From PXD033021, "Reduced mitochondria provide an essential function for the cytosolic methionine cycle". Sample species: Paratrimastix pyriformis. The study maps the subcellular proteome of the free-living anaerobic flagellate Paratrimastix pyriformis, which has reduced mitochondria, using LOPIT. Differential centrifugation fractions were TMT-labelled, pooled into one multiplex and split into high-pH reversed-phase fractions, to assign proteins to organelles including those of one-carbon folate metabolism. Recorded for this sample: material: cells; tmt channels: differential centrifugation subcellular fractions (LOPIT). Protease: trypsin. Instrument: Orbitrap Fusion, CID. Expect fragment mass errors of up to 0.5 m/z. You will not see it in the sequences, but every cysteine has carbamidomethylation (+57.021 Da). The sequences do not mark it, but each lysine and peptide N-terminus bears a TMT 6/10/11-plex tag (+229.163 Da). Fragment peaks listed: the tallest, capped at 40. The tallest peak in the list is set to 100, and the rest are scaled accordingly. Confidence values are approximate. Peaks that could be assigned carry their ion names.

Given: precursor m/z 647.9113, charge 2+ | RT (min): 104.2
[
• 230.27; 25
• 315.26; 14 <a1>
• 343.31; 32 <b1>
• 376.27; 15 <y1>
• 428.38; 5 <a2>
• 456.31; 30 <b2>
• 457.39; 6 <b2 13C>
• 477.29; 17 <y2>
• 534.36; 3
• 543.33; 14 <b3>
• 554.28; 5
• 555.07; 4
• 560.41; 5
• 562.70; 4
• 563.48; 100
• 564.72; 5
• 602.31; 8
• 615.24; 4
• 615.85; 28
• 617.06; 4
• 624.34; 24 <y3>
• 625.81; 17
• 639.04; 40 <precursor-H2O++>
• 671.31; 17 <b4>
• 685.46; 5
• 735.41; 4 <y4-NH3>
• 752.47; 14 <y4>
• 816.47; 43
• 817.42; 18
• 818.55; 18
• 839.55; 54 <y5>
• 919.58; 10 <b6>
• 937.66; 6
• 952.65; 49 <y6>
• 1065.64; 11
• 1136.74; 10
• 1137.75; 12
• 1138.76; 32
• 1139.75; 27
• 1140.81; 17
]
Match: LLSQFTK, 99%
Formula: C55[13C]8H105N11[15N]2O15; Theoretical neutral mass: 1293.8062 Da; Mass error: +1.4 ppm; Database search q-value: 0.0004; Protein: DNA sliding clamp PCNA (PAPYR_8412, A0ABQ8UAP4); Protein positions: 210-216